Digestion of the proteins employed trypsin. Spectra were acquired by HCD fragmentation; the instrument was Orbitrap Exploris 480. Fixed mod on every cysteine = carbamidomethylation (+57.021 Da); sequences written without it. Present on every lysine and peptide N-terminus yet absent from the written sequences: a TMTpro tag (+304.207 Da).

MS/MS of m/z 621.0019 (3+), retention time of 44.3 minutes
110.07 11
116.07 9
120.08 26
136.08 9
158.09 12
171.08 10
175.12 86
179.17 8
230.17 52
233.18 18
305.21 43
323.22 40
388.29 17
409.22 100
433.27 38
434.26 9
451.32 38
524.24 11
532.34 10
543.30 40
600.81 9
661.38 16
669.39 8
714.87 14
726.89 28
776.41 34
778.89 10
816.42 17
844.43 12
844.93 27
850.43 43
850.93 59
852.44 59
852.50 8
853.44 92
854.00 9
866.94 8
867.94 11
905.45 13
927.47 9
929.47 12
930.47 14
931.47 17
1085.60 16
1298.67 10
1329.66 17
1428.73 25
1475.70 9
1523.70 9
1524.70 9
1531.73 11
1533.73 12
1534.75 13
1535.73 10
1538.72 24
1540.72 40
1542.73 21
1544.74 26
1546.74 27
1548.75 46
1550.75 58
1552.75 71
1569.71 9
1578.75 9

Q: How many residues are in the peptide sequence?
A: 10 residues.

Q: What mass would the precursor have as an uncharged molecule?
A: Mass (neutral) 1859.984 Da, computed as (m/z − 1.00728) × 3.

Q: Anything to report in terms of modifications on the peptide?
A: Yep: deamidation on N7.

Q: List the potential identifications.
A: QVEDEKN[Deamidated]SFR (prob. 0.99)

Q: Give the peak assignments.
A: 409.22 y3, 175.12 y1, 305.21 whole tag, 543.30 y6++, 433.27 b1, 776.41 b4, 726.89 b7++, 120.08 F immonium, 1428.73 y9, 1329.66 y8, 661.38 b3, 1085.60 y6, 714.87 y9++, 905.45 b5, 158.09 y1-NH3, 524.24 y4, 532.34 b2, 600.81 y7++

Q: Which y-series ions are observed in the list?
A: y1, y3, y4, y6, y7, y8 and y9.

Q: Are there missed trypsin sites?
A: Cleavage was missed after K6, for a total of 1.

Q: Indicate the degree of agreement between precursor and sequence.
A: Theory gives m/z 621.0031; the error is then -1.9 ppm.